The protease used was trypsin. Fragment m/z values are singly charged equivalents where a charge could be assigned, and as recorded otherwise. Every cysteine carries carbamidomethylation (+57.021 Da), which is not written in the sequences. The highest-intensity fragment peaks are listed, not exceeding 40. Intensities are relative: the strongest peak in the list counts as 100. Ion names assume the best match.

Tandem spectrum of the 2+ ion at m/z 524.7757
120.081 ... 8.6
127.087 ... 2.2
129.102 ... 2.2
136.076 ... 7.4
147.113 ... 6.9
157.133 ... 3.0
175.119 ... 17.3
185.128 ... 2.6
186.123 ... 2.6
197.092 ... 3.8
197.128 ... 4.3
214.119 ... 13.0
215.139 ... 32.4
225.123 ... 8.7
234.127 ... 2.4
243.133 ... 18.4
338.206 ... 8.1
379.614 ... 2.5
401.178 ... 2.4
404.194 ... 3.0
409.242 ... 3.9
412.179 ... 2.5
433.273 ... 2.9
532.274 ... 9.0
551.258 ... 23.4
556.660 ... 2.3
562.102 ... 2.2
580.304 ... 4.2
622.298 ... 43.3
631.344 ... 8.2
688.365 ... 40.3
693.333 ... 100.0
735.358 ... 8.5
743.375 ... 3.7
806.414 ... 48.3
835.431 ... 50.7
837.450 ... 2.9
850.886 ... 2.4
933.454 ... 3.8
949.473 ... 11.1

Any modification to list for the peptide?
Negative.

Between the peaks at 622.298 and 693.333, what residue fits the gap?
gap=71.035; residue=alanine (A); residue mass=71.037

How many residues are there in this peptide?
9 residues long.

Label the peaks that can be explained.
- y(1), 175.119
- y(3), 404.194
- y(4), 551.258
- y(5), 622.298
- y(6), 693.333
- y(7), 806.414
- b(2), 243.133
- b(2)-H2O, 225.123
- b(3)-H2O, 338.206
- b(4)-H2O, 409.242
- a(2), 215.139
- IA-CO internal, 157.133
- IA internal, 185.128
- imm(F), 120.081

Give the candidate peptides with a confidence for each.
ELIAAFNDR
Est. probability: 0.99